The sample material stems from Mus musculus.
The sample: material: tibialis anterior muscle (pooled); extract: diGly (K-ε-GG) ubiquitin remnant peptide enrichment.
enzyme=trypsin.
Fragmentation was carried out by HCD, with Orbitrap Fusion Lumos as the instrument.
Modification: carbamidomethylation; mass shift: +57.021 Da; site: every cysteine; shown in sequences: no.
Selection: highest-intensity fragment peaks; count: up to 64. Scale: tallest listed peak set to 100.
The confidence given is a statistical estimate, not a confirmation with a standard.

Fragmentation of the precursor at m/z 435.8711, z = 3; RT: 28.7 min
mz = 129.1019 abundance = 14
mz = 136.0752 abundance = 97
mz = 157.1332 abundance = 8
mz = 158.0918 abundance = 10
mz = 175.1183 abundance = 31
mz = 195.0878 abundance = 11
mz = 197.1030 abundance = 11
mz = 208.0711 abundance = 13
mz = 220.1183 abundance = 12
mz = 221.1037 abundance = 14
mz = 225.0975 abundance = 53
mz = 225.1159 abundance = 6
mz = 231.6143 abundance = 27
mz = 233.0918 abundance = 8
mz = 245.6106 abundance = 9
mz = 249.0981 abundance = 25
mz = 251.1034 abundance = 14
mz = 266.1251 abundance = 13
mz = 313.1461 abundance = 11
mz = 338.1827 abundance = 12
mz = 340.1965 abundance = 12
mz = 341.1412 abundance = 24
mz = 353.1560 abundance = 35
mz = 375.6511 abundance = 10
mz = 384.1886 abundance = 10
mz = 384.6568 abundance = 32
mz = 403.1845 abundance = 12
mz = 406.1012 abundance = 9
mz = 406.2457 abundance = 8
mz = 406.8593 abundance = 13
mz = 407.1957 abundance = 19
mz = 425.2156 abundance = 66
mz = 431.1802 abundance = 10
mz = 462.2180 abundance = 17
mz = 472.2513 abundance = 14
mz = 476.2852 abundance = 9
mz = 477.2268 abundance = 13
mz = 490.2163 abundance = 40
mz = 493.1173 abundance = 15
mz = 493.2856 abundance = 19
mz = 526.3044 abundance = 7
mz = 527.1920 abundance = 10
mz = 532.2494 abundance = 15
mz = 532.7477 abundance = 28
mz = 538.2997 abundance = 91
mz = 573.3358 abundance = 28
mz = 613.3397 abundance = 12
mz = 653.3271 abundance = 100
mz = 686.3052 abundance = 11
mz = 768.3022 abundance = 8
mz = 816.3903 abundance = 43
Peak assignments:
175.1183,y1 +R
338.1827,y2 +Y
425.2156,y3 +S
538.2997,y4 +L
653.3271,y5 +D
816.3903,y6 +Y
477.2268,y7^2+ +H
406.8593,y9^3+ +HQ
225.0975,b2 +SH
353.1560,b3 +Q
490.2163,b4 +H
245.6106,b4^2+
768.3022,b6 +YD
384.6568,b6^2+
158.0918,y1-NH3
532.2494,y8-H2O^2+
532.7477,y8-NH3^2+
375.6511,b6-H2O^2+
197.1030,a2
462.2180,a4
233.0918,int SY-H2O
251.1034,int SY
266.1251,int HQ
403.1845,int HQH
136.0752,imm Y
407.1957,y9^3+ 13C
Sequence: SHQHYDLSYR
Match confidence: 0.99
Backbone bonds with an ion: 9 of 9
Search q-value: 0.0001
From protein: Myomesin-1 (Myom1, Q62234)
Observed mass: 1304.591 Da
Order not shown by the fragments: none